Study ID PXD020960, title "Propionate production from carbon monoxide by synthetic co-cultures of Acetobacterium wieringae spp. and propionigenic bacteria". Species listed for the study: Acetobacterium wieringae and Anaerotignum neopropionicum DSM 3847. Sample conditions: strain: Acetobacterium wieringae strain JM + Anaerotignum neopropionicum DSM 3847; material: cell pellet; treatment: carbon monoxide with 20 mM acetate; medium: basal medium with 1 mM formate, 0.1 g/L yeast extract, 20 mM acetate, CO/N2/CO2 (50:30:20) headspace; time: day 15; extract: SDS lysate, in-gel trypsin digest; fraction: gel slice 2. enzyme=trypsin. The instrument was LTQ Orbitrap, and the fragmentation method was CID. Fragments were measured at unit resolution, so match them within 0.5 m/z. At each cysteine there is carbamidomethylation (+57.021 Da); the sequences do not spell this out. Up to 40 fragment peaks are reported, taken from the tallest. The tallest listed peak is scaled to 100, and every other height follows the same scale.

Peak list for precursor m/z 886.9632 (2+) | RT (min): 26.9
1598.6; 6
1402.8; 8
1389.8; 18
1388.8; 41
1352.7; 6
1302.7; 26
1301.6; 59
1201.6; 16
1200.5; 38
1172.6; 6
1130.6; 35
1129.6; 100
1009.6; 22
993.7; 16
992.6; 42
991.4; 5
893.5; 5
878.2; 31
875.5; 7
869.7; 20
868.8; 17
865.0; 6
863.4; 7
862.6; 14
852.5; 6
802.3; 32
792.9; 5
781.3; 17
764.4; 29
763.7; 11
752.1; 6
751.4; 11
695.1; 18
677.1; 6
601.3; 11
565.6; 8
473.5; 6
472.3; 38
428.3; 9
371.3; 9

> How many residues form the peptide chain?
16 residues in total.

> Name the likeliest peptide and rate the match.
GITISTAHVEYETPVR [0.99]

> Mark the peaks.
- y9, 1129.6
- y11, 1301.6
- y8, 992.6
- y12, 1388.8
- y10, 1200.5
- y4 or b5, 472.3
- y9 13C, 1130.6
- y14(2+), 802.3
- prec-18(2+), 878.2
- y6, 764.4
- y11 13C, 1302.7
- b10, 1009.6
- y12(2+), 695.1
- y12 13C, 1389.8
- b8, 781.3
- y8 13C, 993.7
- y10 13C, 1201.6
- b9-18, 862.6
- y5 or y10(2+), 601.3
- y13(2+), 751.4
- y3, 371.3
- b13, 1402.8
- y9(2+), 565.6
- y7-18, 875.5
- a9, 852.5
- b11, 1172.6
- y7, 893.5
- y14-18(2+), 792.9
- b10-18, 991.4